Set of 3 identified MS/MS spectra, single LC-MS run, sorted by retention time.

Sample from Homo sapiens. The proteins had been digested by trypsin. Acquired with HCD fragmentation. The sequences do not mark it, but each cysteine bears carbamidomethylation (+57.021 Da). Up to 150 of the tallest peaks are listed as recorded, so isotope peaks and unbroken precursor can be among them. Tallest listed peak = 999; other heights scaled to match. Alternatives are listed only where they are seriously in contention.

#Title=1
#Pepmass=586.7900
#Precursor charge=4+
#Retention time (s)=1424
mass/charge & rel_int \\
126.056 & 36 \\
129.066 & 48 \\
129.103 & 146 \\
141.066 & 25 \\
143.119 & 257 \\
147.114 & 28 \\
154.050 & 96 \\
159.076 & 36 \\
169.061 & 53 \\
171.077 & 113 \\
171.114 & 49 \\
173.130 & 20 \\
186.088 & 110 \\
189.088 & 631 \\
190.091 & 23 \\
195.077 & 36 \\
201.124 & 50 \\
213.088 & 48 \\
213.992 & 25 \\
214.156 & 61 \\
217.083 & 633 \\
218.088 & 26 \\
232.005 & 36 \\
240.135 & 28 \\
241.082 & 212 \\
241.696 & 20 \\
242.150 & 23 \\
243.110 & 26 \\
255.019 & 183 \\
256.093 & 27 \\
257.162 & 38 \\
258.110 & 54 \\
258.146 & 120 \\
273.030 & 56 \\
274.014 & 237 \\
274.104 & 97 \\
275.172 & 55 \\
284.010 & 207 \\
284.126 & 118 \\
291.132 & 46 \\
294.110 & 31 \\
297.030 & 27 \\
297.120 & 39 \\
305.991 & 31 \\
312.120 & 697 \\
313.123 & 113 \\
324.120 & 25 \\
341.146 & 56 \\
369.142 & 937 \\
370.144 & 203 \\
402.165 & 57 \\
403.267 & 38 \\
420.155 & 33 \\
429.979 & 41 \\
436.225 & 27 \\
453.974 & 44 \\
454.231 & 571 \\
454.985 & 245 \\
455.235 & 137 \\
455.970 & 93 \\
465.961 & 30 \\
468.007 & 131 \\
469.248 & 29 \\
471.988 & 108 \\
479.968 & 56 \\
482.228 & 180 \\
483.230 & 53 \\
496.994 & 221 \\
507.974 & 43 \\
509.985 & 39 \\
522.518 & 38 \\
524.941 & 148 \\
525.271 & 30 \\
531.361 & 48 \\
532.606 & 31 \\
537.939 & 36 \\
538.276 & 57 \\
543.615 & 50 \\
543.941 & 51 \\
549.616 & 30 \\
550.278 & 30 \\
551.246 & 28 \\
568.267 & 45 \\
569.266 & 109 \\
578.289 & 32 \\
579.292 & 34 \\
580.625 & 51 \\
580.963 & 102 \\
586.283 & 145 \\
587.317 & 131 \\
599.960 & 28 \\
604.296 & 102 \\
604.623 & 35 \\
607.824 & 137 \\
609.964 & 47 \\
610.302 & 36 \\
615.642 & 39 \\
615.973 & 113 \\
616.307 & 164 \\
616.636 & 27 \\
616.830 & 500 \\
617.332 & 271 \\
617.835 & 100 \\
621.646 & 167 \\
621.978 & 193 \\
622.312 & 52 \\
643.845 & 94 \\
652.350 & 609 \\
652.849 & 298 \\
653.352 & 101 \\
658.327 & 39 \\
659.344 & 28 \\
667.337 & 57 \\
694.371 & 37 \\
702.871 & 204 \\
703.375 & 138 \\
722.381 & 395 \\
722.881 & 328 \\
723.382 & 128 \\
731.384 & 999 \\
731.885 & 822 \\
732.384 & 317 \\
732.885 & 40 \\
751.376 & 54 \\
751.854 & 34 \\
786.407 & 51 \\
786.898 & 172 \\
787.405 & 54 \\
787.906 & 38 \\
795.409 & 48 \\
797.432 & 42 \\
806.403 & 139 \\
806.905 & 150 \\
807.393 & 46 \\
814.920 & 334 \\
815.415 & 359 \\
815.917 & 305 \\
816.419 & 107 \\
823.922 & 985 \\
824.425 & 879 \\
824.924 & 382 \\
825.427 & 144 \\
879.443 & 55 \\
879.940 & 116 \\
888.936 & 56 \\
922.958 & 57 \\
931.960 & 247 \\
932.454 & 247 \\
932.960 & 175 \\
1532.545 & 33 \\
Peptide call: (-17.03)-QEAGISEGQGTAGEEEEKKKQK, 0.99
Theoretical neutral mass: 2343.1190 Da
Bonds covered: 14 of 21
Protein match: Density-regulated protein (DENR, O43583)
Residues: 76-97
Organism: Homo sapiens
Order not fixed by the main ion series: Q1-E2, S6-E7, G13-K18
Explained peaks:
- 129.066: int AG
- 129.103: y_1-H2O+
- 141.066: int GT-H2O
- 143.119: int GI-CO
- 147.114: y_1+
- 159.076: int GT
- 171.114: int GI
- 173.130: int IS-CO
- 186.088: int GQ
- 189.088: int SE-CO
- 190.091: int SE-CO isotope
- 201.124: int IS
- 213.088: a_2+
- 217.083: int SE
- 218.088: int SE isotope
- 241.082: b_2+
- 242.150: int AGI
- 243.110: int GQG
- 256.093: int SEG-H2O
- 257.162: y_2-H2O+
- 258.110: int EAG
- 258.146: y_2-NH3+
- 274.104: int SEG
- 275.172: y_2+
- 284.126: a_3+
- 294.110: b_3-H2O+
- 312.120: b_3+
- 313.123: b_3+ isotope
- 341.146: a_4+
- 369.142: b_4+
- 370.144: b_4+ isotope
- 402.165: int SEGQ
- 403.267: y_3+
- 454.231: a_5+
- 455.235: a_5+ isotope
- 482.228: b_5+
- 483.230: b_5+ isotope
- 531.361: y_4+
- 549.616: y_15+++
- 551.246: b_6-H2O+
- 607.824: y_10-H2O++
- 616.830: y_10++
- 617.332: y_10++ isotope
- 617.835: y_10++ 2nd isotope
- 621.646: y_17+++
- 621.978: y_17+++ isotope
- 622.312: y_17+++ 2nd isotope
- 652.350: y_11++
- 652.849: y_11++ isotope
- 653.352: y_11++ 2nd isotope
- 659.344: y_18+++
- 702.871: y_12++
- 703.375: y_12++ isotope
- 722.381: y_13-H2O++
- 722.881: y_13-H2O++ isotope
- 723.382: y_13-H2O++ 2nd isotope
- 731.384: y_13++
- 731.885: y_13++ isotope
- 732.384: y_13++ 2nd isotope
- 732.885: y_13++ 3rd isotope
- 786.407: y_14-H2O++
- 786.898: y_14-NH3++
- 787.405: y_14-NH3++ isotope
- 787.906: y_14-NH3++ 2nd isotope
- 795.409: y_14++
- 814.920: y_15-H2O++
- 815.415: y_15-H2O++ isotope
- 815.917: y_15-H2O++ 2nd isotope
- 816.419: y_15-H2O++ 3rd isotope
- 823.922: y_15++
- 824.425: y_15++ isotope
- 824.924: y_15++ 2nd isotope
- 825.427: y_15++ 3rd isotope
- 879.443: y_16-H2O++
- 879.940: y_16-NH3++
- 922.958: y_17-H2O++
- 931.960: y_17++
- 932.454: y_17++ isotope
- 932.960: y_17++ 2nd isotope

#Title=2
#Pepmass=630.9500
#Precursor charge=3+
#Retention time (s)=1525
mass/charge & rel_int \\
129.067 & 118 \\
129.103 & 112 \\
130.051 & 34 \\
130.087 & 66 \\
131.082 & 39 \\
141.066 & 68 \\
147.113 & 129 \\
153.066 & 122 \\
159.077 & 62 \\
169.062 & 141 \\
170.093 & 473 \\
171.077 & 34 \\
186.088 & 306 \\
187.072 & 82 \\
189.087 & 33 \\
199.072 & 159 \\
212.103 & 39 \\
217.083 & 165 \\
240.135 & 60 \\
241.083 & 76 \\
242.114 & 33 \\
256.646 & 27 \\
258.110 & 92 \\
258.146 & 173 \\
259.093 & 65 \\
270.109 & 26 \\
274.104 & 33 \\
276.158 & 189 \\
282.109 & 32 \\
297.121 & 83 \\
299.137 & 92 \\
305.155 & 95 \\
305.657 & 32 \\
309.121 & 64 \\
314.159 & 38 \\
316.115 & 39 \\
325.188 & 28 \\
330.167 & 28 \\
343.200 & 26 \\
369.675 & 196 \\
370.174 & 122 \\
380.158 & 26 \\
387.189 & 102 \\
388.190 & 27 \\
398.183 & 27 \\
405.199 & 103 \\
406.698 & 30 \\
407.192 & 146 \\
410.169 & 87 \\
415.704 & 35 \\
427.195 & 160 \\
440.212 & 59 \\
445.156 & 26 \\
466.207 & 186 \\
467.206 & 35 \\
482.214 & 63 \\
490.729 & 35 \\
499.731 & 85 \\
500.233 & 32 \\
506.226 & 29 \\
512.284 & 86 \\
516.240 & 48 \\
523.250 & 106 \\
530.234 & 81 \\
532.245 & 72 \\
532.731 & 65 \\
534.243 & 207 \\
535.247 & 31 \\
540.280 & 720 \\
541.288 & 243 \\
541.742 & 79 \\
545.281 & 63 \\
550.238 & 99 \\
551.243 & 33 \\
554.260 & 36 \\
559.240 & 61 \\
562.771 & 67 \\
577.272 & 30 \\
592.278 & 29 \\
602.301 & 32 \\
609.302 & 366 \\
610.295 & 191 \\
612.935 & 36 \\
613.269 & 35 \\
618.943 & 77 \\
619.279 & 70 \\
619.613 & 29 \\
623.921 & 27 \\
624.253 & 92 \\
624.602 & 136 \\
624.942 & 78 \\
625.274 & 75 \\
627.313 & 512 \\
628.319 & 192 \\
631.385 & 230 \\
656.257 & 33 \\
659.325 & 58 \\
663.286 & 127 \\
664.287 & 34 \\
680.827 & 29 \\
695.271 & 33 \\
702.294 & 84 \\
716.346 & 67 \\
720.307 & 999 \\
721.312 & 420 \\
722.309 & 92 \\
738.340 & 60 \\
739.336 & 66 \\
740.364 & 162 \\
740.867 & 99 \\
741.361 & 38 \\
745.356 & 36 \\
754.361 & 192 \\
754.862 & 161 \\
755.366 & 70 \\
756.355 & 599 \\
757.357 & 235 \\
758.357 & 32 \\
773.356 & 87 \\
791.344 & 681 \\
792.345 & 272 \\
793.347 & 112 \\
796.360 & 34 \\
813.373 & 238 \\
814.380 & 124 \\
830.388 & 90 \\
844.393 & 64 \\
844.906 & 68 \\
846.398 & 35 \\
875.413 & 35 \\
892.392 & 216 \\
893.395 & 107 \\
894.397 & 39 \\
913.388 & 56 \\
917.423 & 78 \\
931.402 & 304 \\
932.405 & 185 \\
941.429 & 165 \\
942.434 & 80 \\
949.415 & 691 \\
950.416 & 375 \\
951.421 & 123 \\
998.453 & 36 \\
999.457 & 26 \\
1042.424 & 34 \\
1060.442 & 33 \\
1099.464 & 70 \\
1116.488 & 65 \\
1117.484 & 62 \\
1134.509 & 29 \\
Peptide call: (+42.01)-QEAGISEGQGTAGEEEEK, 0.99
Theoretical neutral mass: 1889.8127 Da
Bonds covered: 11 of 17
Protein match: Density-regulated protein (DENR, O43583)
Residues: 76-93
Organism: Homo sapiens
Order not fixed by the main ion series: A3-Q9
Explained peaks:
- 129.103: y_1-H2O+
- 130.087: y_1-NH3+
- 147.113: y_1+
- 171.077: b_1+
- 258.110: int EAG
- 258.146: y_2-H2O+
- 274.104: int SEG
- 276.158: y_2+
- 282.109: b_2-H2O+
- 316.115: int GEE
- 330.167: int ISE
- 387.189: y_3-H2O+
- 388.190: y_3-H2O+ isotope
- 405.199: y_3+
- 410.169: b_4-H2O+
- 445.156: int GEEE
- 466.207: y_9-H2O++
- 523.250: b_5-H2O+
- 530.234: y_10-H2O++
- 534.243: y_4+
- 535.247: y_4+ isotope
- 559.240: y_11-NH3++
- 663.286: y_5+
- 664.287: y_5+ isotope
- 702.294: y_6-H2O+
- 720.307: y_6+
- 721.312: y_6+ isotope
- 722.309: y_6+ 2nd isotope
- 791.344: y_7+
- 792.345: y_7+ isotope
- 793.347: y_7+ 2nd isotope
- 796.360: y_16++
- 892.392: y_8+
- 893.395: y_8+ isotope
- 894.397: y_8+ 2nd isotope
- 931.402: y_9-H2O+
- 932.405: y_9-H2O+ isotope
- 949.415: y_9+
- 950.416: y_9+ isotope
- 951.421: y_9+ 2nd isotope
- 1060.442: y_10-NH3+
- 1116.488: y_11-H2O+
- 1117.484: y_11-H2O+ isotope

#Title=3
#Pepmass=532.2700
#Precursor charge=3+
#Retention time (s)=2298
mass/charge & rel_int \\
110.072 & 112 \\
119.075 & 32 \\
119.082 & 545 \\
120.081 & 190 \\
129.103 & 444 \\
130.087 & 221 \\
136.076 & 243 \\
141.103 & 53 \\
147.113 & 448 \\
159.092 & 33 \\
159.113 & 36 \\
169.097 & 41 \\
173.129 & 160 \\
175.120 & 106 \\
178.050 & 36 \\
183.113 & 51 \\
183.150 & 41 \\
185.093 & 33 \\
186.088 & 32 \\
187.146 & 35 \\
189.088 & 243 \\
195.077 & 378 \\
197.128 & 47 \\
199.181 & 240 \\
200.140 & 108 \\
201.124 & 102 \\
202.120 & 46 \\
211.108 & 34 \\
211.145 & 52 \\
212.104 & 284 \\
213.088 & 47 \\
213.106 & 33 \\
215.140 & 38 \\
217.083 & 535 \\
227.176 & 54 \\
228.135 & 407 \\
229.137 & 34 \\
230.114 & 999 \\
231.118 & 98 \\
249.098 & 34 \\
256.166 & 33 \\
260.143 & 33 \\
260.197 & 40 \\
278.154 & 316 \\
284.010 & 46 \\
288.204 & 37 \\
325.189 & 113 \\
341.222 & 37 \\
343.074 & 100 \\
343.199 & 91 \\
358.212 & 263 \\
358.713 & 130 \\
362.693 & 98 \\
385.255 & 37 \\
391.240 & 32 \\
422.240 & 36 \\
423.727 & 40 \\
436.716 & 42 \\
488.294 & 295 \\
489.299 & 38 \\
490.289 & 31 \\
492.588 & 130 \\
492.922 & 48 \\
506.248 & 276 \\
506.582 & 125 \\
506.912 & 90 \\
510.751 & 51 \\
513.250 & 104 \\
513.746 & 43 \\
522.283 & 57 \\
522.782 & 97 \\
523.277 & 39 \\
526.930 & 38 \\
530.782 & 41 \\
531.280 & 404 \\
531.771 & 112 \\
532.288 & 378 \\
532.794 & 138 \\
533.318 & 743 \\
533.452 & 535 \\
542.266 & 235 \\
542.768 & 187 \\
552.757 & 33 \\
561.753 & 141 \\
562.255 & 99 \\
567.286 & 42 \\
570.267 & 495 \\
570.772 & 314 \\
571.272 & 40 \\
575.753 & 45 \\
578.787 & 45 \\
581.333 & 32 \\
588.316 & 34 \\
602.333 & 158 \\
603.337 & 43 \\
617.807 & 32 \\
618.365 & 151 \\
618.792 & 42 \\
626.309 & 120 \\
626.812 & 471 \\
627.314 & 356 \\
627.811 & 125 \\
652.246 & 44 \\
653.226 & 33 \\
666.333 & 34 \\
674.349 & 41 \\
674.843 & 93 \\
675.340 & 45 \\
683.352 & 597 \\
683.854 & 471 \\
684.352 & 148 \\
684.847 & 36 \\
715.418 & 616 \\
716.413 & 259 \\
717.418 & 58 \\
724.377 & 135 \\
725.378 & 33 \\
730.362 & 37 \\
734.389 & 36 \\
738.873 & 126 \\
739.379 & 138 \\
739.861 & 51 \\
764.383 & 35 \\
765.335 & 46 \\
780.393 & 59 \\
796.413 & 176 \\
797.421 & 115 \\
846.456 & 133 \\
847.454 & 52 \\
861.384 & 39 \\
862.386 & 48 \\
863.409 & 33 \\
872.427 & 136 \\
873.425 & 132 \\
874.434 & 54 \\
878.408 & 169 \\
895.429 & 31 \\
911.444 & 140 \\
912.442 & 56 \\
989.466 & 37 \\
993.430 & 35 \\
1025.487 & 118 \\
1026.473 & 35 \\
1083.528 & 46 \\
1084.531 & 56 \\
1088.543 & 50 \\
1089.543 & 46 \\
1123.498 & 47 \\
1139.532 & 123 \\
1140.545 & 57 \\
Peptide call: TQLLNNDGHNPLMK, 0.90
Theoretical neutral mass: 1593.7933 Da
Bonds covered: 11 of 13
Protein match: Dedicator of cytokinesis protein 11 (DOCK11, Q5JSL3)
Residues: 1421-1434
Organism: Homo sapiens
Order not fixed by the main ion series: T1-Q2, G8-H9
Explained peaks:
- 110.072: imm(H)
- 129.103: y_1-H2O+
- 130.087: y_1-NH3+
- 147.113: y_1+
- 183.150: int PL-CO
- 199.181: int LL-CO
- 200.140: int LN-CO
- 202.120: a_2+
- 211.145: int PL
- 212.104: b_2-H2O+
- 213.088: b_2-NH3+
- 213.106: b_2-H2O+ isotope
- 227.176: int LL
- 228.135: int LN
- 229.137: int LN isotope
- 230.114: b_2+
- 231.118: b_2+ isotope
- 260.143: y_2-H2O+
- 278.154: y_2+
- 325.189: b_3-H2O+
- 341.222: int LLN
- 343.199: b_3+
- 391.240: y_3+
- 488.294: y_4+
- 489.299: y_4+ isotope
- 513.250: y_9++
- 561.753: y_10-NH3++
- 562.255: y_10-NH3++ isotope
- 570.267: y_10++
- 570.772: y_10++ isotope
- 571.272: y_10++ 2nd isotope
- 602.333: y_5+
- 603.337: y_5+ isotope
- 617.807: y_11-H2O++
- 626.812: y_11++
- 627.314: y_11++ isotope
- 627.811: y_11++ 2nd isotope
- 674.349: y_12-H2O++
- 674.843: y_12-NH3++
- 675.340: y_12-NH3++ isotope
- 683.352: y_12++
- 683.854: y_12++ isotope
- 684.352: y_12++ 2nd isotope
- 738.873: y_13-NH3++
- 739.379: y_13-NH3++ isotope
- 796.413: y_7+
- 797.421: y_7+ isotope
- 911.444: y_8+
- 912.442: y_8+ isotope
- 1025.487: y_9+
- 1139.532: y_10+
- 1140.545: y_10+ isotope